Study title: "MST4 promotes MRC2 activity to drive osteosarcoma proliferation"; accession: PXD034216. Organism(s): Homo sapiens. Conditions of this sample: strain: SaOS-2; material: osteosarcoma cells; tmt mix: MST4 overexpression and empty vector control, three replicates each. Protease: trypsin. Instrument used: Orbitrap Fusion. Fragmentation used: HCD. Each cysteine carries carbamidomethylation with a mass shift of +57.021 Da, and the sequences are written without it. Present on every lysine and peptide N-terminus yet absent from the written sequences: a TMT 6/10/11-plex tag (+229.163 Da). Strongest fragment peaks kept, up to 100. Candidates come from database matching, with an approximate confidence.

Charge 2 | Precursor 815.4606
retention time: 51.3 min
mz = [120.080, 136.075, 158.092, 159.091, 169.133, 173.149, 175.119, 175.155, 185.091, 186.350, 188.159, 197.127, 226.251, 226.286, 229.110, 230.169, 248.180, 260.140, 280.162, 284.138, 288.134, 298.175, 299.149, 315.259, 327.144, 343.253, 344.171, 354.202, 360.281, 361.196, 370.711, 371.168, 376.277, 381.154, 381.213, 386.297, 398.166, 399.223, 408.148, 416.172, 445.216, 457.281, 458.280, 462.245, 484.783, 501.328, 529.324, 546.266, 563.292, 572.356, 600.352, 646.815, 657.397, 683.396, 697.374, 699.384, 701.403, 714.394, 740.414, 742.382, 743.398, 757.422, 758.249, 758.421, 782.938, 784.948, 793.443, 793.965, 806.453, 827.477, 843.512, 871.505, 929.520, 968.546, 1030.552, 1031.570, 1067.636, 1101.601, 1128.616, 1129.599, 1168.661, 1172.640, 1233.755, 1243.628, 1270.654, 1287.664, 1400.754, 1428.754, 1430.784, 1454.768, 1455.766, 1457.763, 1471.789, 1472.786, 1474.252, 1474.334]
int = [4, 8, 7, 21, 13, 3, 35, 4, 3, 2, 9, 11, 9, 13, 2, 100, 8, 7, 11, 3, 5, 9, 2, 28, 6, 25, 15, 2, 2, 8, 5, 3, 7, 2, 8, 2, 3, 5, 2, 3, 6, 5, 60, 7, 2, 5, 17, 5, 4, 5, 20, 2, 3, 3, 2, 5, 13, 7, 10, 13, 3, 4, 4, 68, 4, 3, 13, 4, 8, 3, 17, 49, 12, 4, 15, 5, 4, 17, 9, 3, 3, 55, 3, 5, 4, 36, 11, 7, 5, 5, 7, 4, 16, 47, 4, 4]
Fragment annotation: 175.119 -> y1; 361.196 -> y2; 462.245 -> y3; 563.292 -> y4; 929.520 -> y8; 1101.601 -> y10; 1172.640 -> y11; 1287.664 -> y12; 343.253 -> b1; 458.280 -> b2; 600.352 -> b4; 701.403 -> b5; 758.421 -> b6; 871.505 -> b7; 1067.636 -> b9; 1168.661 -> b10; 158.092 -> y1-NH3; 344.171 -> y2-NH3; 445.216 -> y3-NH3; 546.266 -> y4-NH3; 742.382 -> y6-NH3; 683.396 -> b5-H2O; 740.414 -> b6-H2O; 315.259 -> a1; 572.356 -> a4; 843.512 -> a7; 806.453 -> prec-H2O²⁺; 169.133 -> internal-PV-CO; 197.127 -> internal-PV; 260.140 -> internal-TW-CO; 280.162 -> internal-PVT-H2O; 288.134 -> internal-TW; 298.175 -> internal-PVT; 399.223 -> internal-PVTT; 159.091 -> W immonium; 230.169 -> cleaved tag
Possible peptides:
  IDAATGIPVTTWR, firm, 99%
Chemical formula: C71[13C]4H121N18[15N]O21
Calculated monoisotopic mass: 1628.9089 Da
Precursor error: -1.4 ppm
Bond coverage: 11 of 12
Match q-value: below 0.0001
Source protein: Fermitin family homolog 1 (FERMT1, Q9BQL6)
Position in protein: 593-605
Protein's organism: Homo sapiens
Neutral mass: 1628.907 Da
Residues whose order the peaks leave open: P8-V9